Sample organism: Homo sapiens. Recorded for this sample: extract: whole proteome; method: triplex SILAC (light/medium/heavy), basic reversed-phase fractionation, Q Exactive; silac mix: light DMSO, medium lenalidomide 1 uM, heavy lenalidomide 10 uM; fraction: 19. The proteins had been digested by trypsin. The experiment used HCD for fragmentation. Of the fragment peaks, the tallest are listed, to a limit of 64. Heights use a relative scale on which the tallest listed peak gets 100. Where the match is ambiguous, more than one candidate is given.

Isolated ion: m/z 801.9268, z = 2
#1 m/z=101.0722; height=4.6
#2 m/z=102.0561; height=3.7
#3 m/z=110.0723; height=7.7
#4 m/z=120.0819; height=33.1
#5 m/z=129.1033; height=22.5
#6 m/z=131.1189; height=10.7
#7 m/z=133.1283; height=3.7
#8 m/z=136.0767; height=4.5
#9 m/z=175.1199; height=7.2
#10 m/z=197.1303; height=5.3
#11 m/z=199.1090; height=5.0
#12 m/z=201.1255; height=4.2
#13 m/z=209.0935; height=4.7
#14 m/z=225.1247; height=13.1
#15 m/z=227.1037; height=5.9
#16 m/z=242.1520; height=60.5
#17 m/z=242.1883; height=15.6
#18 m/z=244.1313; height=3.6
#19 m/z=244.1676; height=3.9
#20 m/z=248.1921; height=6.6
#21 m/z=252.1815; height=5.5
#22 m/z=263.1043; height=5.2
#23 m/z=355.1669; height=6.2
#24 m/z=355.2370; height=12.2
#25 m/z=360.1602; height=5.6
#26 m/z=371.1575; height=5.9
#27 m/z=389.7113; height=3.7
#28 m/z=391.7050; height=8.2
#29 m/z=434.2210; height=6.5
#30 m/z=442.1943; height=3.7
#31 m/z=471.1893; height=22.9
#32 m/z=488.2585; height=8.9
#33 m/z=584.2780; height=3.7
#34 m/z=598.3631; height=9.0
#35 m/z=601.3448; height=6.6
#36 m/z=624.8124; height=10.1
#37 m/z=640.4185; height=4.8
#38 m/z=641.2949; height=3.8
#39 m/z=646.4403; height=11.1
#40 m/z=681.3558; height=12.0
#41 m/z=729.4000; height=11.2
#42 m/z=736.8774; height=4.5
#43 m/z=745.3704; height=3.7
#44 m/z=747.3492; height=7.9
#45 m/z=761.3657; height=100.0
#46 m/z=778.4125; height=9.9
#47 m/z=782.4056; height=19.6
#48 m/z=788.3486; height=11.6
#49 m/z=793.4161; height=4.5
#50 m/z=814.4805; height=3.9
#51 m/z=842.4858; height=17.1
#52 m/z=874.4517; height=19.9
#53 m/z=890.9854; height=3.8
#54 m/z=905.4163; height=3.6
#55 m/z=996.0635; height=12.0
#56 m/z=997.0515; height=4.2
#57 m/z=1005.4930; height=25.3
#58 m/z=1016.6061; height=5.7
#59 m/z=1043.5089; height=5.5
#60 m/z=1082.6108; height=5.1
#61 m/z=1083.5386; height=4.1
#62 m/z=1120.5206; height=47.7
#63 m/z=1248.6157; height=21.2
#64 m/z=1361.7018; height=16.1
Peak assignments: 101.0722 [imm Q]; 102.0561 [imm E]; 175.1199 [y1]; 199.1090 [int PT]; 225.1247 [b2-NH3]; 242.1520 [b2]; 242.1883 [int LK]; 244.1313 [int KD]; 355.2370 [b3]; 360.1602 [int DMI]; 434.2210 [y3]; 488.2585 [int LKDM]; 598.3631 [b5]; 624.8124 [y10²⁺]; 681.3558 [y11²⁺]; 729.4000 [b6]; 736.8774 [y12-NH3²⁺]; 761.3657 [y6]; 793.4161 [precursor-NH3²⁺]; 842.4858 [b7]; 874.4517 [y7]; 1005.4930 [y8]; 1120.5206 [y9]; 1248.6157 [y10]; 1361.7018 [y11]
Assignment: LQLKDMIPTEMQR
Conf.: secure
Molecular formula: C68H119N19O21S2
Theoretical neutral mass: 1601.8269 Da
Backbone bonds with an ion: 8 of 12
Source protein: Rho guanine nucleotide exchange factor 1 (ARHGEF1, Q92888)
Organism: Homo sapiens
Residues the ladder does not order: L1-Q2, P8-E10, M11-Q12